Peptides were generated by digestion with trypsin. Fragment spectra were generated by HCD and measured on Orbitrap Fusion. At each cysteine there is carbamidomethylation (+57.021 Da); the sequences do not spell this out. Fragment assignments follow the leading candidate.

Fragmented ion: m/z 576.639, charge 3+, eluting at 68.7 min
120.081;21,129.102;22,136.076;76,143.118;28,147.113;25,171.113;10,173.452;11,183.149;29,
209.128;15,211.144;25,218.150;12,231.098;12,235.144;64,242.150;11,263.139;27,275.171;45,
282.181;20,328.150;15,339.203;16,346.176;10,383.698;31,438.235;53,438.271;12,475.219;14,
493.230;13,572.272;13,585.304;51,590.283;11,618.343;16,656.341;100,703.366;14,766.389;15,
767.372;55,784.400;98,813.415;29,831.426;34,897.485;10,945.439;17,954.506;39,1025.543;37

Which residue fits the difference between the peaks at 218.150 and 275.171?
The spacing of 57.021 matches glycine (G), whose residue mass is 57.021.

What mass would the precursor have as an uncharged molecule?
By the relation M = (m/z − 1.00728) × 3, M is 1726.895 Da.

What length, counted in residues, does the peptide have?
Length: 16 residues.

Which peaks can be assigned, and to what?
147.11 [y1 +K] | 218.15 [y2 +A] | 275.17 [y3 +G] | 438.24 [y4 +Y] | 585.30 [y5 +F] | 656.34 [y6 +A] | 784.40 [y7 +Q] | 897.49 [y8 +I] | 954.51 [y9 +G] | 1025.54 [y10 +A] | 618.34 [y12^2 +PL] | 263.14 [b2 +VY] | 493.23 [b4 +TE] | 590.28 [b5 +P] | 703.37 [b6 +L] | 831.43 [b8 +AG] | 129.10 [y1-H2O] | 767.37 [y7-NH3] | 346.18 [b3-H2O] | 475.22 [b4-H2O] | 572.27 [b5-H2O] | 813.42 [b8-H2O] | 235.14 [a2] | 143.12 [int GI-CO] | 171.11 [int GI] | 183.15 [int PL-CO] | 211.14 [int PL] | 231.10 [int TE] | 242.15 [int IQ] | 282.18 [int PLA] | 328.15 [int TEP] | 339.20 [int PLAG] | 120.08 [immonium F] | 136.08 [immonium Y]

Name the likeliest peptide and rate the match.
VYTEPLAGIQAFYGAK
Confidence in the match: secure, 99%
Other contenders: none in contention

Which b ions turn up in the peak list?
b2, b4, b5, b6 and b8.

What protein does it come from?
Adenylate kinase (adk, A0AA86AKX4, Sulfurospirillum multivorans), residues 148 to 163.

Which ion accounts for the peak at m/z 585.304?
At m/z 585.304: y5, corresponding to the last 5 residues (FYGAK), charge 1+.